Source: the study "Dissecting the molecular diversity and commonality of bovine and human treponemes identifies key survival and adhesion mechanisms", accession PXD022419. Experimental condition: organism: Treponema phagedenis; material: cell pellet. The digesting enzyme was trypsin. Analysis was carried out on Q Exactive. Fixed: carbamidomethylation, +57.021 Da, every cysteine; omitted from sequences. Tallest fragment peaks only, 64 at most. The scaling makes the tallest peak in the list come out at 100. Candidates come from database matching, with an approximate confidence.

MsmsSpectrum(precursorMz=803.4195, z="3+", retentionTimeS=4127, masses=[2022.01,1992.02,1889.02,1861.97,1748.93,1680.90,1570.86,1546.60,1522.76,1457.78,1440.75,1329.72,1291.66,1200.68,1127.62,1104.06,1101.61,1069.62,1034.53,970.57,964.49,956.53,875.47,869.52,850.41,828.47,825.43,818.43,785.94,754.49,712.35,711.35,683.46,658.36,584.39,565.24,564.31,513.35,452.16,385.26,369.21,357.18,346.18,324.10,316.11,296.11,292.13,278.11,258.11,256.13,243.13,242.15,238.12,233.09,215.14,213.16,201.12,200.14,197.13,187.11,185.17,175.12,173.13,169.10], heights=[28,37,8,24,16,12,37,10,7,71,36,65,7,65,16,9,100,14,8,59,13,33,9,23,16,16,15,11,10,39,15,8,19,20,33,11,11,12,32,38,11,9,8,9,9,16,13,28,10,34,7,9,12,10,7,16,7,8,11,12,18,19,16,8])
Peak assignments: 175.12 y1+ +R | 385.26 y3+ +PL | 513.35 y4+ +K | 584.39 y5+ +A | 683.46 y6+ +V | 754.49 y7+ +A | 869.52 y8+ +D | 970.57 y9+ +T | 1101.61 y10+ +M | 1200.68 y11+ +V | 1329.72 y12+ +E | 1457.78 y13+ +Q | 1570.86 y14+ +I | 785.94 y14++ | 1861.97 y16+ +YQ | 2022.01 y17+ +C | 187.11 b2+ +VS | 1440.75 y13-NH3+ | 1680.90 y15-H2O+ | 169.10 b2-H2O+ | 256.13 b3-H2O+ | 369.21 b4-H2O+ | 173.13 internal-SI-CO | 200.14 internal-AK | 201.12 internal-SI | 242.15 internal-QI | 258.11 internal-QE | 292.13 internal-YQ | 296.11 internal-CY-CO | 324.10 internal-CY | 357.18 internal-QEV | 452.16 internal-CYQ | 565.24 internal-ICYQ
Top hit: VSSICYQIQEVMTDAVAKPLR (confidence 0.99)
Monoisotopic mass: 2407.2240 Da
Cleavages seen: 16 of 20
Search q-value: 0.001
Source protein: ABC transporter permease (FUT82_07555, A0A0B7GVT5)
Position in protein: 267-287
Precursor neutral mass: 2407.237 Da